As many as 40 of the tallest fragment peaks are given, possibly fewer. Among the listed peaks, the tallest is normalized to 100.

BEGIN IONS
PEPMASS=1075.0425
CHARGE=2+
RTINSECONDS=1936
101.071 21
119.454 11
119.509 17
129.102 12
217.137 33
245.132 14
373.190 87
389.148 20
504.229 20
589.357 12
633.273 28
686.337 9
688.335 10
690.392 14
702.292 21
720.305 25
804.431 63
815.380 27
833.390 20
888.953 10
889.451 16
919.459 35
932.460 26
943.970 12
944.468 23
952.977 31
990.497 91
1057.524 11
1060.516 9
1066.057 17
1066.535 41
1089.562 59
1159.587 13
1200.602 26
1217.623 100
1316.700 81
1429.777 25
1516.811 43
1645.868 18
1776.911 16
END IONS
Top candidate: MIQMESLVQVADNTGARSAK
Match confidence: 99%
Mods: none
Elemental formula: C88H153N27O31S2
Calculated monoisotopic mass: 2148.0667 Da
Precursor mass error: +1.7 ppm
Intensity explained: 90%
Backbone bonds with an ion: 12 of 19
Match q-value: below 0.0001
Protein match: Large ribosomal subunit protein uL14 (rplN, B2UMS9)
Protein positions: 1-20
Species: Akkermansia muciniphila
Residues whose order the peaks leave open: M1-I2, T14-K20
Peak annotations: 101.071 = imm. Q, 129.102 = y1-H2O, 217.137 = a2, 245.132 = b2, 373.190 = b3, 389.148 = internal QME, 504.229 = b4, 633.273 = b5, 690.392 = y7, 702.292 = b6-H2O, 720.305 = b6, 804.431 = y8, 815.380 = b7-H2O, 833.390 = b7, 888.953 = y17²⁺, 889.451 = y17²⁺+i, 919.459 = y9, 932.460 = b8, 943.970 = y18-H2O²⁺, 944.468 = y18-NH3²⁺, 952.977 = y18²⁺, 990.497 = y10, 1060.516 = b9, 1066.535 = precursor-NH3²⁺, 1089.562 = y11, 1159.587 = b10, 1200.602 = y12-NH3, 1217.623 = y12, 1316.700 = y13, 1429.777 = y14, 1516.811 = y15

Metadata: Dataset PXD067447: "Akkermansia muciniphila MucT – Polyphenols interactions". The sample comes from Akkermansia muciniphila ATCC BAA-835. Conditions of this sample: strain: MucT (ATCC BAA-835); material: cells; medium: basal medium; treatment: vehicle control; time: 21 h. Protein cleavage by trypsin. The instrument was Orbitrap Exploris 480, and the fragmentation method was HCD.